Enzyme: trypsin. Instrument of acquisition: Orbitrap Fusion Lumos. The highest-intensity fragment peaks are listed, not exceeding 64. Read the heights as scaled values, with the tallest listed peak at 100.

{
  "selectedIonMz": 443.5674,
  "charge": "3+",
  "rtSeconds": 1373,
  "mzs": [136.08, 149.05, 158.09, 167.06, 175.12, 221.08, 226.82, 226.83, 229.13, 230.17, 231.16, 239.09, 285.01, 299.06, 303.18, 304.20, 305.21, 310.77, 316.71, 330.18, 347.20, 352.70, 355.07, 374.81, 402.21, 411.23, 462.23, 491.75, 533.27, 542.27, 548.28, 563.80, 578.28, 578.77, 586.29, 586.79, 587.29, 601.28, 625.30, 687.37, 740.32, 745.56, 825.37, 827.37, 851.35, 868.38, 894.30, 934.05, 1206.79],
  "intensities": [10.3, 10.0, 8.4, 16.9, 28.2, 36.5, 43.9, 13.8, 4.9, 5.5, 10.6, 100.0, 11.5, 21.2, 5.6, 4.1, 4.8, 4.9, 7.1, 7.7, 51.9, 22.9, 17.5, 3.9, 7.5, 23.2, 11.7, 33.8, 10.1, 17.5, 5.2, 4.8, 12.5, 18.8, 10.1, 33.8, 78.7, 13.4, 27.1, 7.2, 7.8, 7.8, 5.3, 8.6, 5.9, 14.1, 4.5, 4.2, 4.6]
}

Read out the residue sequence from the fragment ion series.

Precursor at m/z 443.5674 and 3+, hence neutral mass 1327.680 Da.

y-ion series, C-terminus onward, starting at 19.018 (water plus a proton):
y1 175.12: +156.10 = R
y3 347.20: +172.08 = possibly A + T
y4 462.23: +115.03 = D
y5 625.30: +163.07 = Y
y6 740.32: +115.02 = D
y7 868.38: +128.06 = Q
The last y ion falls 460.31 short of MH+, which corresponds to R with the terminal +304.21

What the steps support is [+304.2071]-RQDYD[gap 172.08]R; they leave the rest open.

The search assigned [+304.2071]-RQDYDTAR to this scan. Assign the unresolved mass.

The gap of 172.08 is TA, calculated 172.085.
Total: 1327.681 Da calculated, 1327.680 Da from the precursor.

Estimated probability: 0.99
Interpreted peaks:
| m/z | ion |
|---|---|
| 347.20 | y3 |
| 491.75 | b5²⁺ |
| 175.12 | y1 |
| 625.30 | y5 |
| 352.70 | b3²⁺ |
| 542.27 | b6²⁺ |
| 868.38 | y7 |
| 462.23 | y4 |
| 231.16 | b1²⁺ |
| 136.08 | immonium Y |
| 533.27 | b6-H2O²⁺ |
| 158.09 | y1-NH3 |
| 740.32 | y6 |
| 330.18 | y3-NH3 |
| 687.37 | b3-NH3 |
| 851.35 | y7-NH3 |
| 229.13 | y2-NH3 |
| 305.21 | intact tag |